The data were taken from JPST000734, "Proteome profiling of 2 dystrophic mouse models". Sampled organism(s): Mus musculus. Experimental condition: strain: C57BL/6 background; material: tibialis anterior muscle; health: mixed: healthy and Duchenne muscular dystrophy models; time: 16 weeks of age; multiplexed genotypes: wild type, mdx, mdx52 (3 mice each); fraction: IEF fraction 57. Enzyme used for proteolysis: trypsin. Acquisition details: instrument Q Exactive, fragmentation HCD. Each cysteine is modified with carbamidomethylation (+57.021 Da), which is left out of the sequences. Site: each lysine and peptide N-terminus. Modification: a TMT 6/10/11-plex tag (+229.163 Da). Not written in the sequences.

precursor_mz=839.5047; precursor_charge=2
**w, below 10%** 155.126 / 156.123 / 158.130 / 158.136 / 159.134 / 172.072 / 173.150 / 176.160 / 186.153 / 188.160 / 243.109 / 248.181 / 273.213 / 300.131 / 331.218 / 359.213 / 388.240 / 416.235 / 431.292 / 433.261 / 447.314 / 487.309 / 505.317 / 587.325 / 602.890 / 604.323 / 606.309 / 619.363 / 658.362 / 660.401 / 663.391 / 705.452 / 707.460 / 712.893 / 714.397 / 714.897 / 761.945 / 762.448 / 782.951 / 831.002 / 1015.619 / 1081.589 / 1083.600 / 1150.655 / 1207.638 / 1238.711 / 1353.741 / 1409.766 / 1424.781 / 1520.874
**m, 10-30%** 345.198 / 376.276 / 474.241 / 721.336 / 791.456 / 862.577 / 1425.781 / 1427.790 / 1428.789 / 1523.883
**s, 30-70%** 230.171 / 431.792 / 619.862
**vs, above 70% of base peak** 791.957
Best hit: EDLAKSEAK [toss-up] or DELAKSEAK [long shot]
Precursor neutral mass: 1676.995 Da
Fragment annotation under the best match: {"y1+": 376.276, "y2+": 447.314, "y4+": 663.391, "y7++": 602.890, "y8++": 660.401, "b1+": 359.213, "b2+": 474.241, "b3+": 587.325, "b4+": 658.362, "b5+": 1015.619, "a1+": 331.218, "cleaved tag": 230.171}